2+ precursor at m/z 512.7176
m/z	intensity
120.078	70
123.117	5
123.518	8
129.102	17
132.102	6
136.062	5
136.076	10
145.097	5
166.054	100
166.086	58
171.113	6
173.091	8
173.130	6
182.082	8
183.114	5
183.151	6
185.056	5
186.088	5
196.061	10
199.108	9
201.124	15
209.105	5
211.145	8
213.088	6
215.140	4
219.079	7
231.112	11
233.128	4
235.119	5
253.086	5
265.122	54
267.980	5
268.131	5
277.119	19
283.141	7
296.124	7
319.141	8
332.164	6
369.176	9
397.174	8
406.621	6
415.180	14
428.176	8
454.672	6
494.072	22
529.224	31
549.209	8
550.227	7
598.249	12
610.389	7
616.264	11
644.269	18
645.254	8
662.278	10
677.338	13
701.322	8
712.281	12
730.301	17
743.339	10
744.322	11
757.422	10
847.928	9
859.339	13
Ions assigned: 166.086: y1+ +F | 199.108: b2+ +TP | 415.180: b4+ +SE | 529.224: b5+ +N | 616.264: b6+ +S | 730.301: b7+ +N | 859.339: b8+ +E | 277.119: y2-H2O+ | 268.131: b3-H2O+ | 397.174: b4-H2O+ | 598.249: b6-H2O+ | 712.281: b7-H2O+ | 171.113: a2+ | 428.176: int PSEN | 120.078: Imm-F
Candidate peptides:
- TPSENSNEF - 0.99
Modified residues: none
Chemical formula: C42H61N11O19
Calculated mass: 1023.4145 Da
Mass error: +6.0 ppm
Intensity explained: 36%
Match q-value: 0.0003
From protein: BCL2/adenovirus E1B 19 kDa protein-interacting protein 2 (BNIP2, Q12982)
Residues: 87-95
Measured neutral mass: 1023.421 Da
Order not shown by the fragments: T1-P2, S3-E4

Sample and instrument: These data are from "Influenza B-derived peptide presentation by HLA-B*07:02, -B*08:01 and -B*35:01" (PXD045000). The sample was sourced from Homo sapiens. The sample: strain: C1R.B*35:01; material: B-lymphoblastoid cells; genotype: transfected with HLA-B*35:01; treatment: uninfected; extract: HLA class I peptides immunopurified with W6/32 antibody; fraction: pool 8. No digest: the peptides were measured without adding a protease. Measured on Q Exactive.